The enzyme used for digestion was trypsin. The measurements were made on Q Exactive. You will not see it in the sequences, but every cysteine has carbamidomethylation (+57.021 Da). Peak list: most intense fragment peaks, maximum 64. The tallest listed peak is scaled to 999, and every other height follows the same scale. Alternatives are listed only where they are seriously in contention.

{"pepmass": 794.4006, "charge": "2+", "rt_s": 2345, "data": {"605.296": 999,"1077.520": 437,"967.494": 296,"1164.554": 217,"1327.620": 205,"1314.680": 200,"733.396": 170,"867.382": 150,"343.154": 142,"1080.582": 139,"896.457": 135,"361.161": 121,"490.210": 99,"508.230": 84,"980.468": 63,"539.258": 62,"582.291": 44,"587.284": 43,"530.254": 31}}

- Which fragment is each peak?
  605.30 y6, 733.40 y7, 896.46 y8, 967.49 y9, 1080.58 y10, 1314.68 y12, 361.16 b3, 508.23 b4, 587.28 y6-H2O, 490.21 b4-H2O

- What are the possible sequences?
  CISFIAYKPPSFTG 0.99

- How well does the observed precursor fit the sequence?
  Computed m/z 794.3974, giving +4.0 ppm error.

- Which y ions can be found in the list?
  y6, y7, y8, y9, y10 and y12.